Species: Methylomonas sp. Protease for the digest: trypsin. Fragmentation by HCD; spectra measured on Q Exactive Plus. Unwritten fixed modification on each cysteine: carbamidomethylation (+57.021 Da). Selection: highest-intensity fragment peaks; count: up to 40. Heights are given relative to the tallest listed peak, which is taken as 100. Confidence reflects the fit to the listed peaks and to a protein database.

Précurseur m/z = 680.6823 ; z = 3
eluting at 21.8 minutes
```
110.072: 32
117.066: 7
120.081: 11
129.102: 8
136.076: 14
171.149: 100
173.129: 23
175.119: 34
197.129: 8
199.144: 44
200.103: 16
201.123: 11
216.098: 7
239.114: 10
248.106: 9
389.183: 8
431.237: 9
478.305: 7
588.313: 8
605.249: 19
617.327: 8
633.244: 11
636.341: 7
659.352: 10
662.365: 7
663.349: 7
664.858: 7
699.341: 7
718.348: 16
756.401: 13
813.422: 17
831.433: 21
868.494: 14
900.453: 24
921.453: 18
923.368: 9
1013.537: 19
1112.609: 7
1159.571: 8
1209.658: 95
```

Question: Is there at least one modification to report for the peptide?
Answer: No, nothing to report.

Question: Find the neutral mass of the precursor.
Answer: In daltons, 2039.025, from (m/z − 1.00728) × 3.

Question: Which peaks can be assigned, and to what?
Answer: 175.119 (y1 +R), 588.313 (y5), 659.352 (y6 +A), 756.401 (y7 +P), 813.422 (y8 +G), 900.453 (y9 +S), 1013.537 (y10 +L), 1112.609 (y11 +V), 1209.658 (y12 +P), 921.453 (y17^2), 199.144 (b2 +VV), 664.858 (y13-H2O^2), 171.149 (a2), 173.129 (LS-CO internal), 197.129 (PV internal), 201.123 (LS internal), 239.114 (TH internal), 110.072 (immonium H), 136.076 (immonium Y)

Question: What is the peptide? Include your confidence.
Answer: VVAYCTHPVLSGPAAENVR (0.99)

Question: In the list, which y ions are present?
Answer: y1, y5, y6, y7, y8, y9, y10, y11, y12 and y17.

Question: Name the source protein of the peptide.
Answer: Ribose-phosphate pyrophosphokinase (prs, A0A177PEI7, Methylomonas koyamae), residues 246 to 264.

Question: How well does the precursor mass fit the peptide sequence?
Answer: Theoretical m/z 680.6826; mass error -0.4 ppm.